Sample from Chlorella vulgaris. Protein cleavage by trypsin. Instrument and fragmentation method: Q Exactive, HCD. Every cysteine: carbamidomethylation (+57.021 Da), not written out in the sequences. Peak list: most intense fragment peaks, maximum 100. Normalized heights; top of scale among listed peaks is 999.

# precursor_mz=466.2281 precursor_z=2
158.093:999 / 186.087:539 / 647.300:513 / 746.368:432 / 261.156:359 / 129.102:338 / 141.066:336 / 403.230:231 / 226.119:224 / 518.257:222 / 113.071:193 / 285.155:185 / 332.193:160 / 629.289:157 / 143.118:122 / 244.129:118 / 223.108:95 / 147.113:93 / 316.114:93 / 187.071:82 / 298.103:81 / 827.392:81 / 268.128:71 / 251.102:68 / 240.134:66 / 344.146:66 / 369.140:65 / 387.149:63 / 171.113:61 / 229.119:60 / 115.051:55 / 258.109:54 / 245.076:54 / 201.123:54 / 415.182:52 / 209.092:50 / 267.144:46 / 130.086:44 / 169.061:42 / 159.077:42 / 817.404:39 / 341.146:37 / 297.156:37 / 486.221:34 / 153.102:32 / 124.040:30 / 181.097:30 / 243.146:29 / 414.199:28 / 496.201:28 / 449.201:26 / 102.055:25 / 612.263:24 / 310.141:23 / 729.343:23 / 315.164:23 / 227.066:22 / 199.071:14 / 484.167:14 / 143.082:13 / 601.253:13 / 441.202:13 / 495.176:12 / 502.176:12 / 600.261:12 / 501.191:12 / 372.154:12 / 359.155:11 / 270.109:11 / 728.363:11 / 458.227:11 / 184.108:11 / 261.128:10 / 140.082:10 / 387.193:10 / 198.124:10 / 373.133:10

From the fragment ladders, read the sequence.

Taking the precursor at m/z 466.2281 with its charge of 2+, we get a neutral mass of 930.442 Da.

y fragments, read from the C-terminus, starting with one water and one proton (19.018):
y1 147.113: +128.095 = K
y2 261.156: +114.043 = N
y3 332.193: +71.037 = A
y4 403.230: +71.037 = A
y5 518.257: +115.027 = D
y6 647.300: +129.043 = E
y7 746.368: +99.068 = V
y8 817.404: +71.036 = A
Step from the last y ion to MH+: 114.04 = N

b series | from N-terminus | start H+ (1.007):
b2 186.087: +185.080 = a gap that could be A + N, or G + Q
b3 285.155: +99.068 = V
b4 414.199: +129.044 = E
b(n) 600.261: +186.062 = a gap that could be W, or A + D, or E + G
From the last b ion up to MH+ less water: 313.18 = an open gap

The match is the peptide NAVEDAANK. Its calculated mass is 930.441 Da.

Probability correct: 99%
What each peak is:
- a2, 158.093
- b2, 186.087
- y6, 647.300
- y7, 746.368
- y2, 261.156
- y1-H2O, 129.102
- y4, 403.230
- y5, 518.257
- b3, 285.155
- y3, 332.193
- y6-H2O, 629.289
- internal-AV-CO, 143.118
- y2-NH3, 244.129
- y1, 147.113
- internal-EDA, 316.114
- internal-DA, 187.071
- internal-EDA-H2O, 298.103
- b3-NH3, 268.128
- internal-VED, 344.146
- internal-EDAA, 387.149
- internal-AV, 171.113
- internal-VE, 229.119
- internal-DAA, 258.109
- internal-ED, 245.076
- internal-VE-CO, 201.123
- internal-AVED, 415.182
- b3-H2O, 267.144
- y1-NH3, 130.086
- b2-NH3, 169.061
- internal-DA-CO, 159.077
- y8, 817.404
- y2-H2O, 243.146
- b4, 414.199
- imm E, 102.055
- y7-NH3, 729.343
- y3-NH3, 315.164
- internal-ED-H2O, 227.066
- internal-AA, 143.082
- b6, 600.261
- internal-DAAN, 372.154
- y7-H2O, 728.363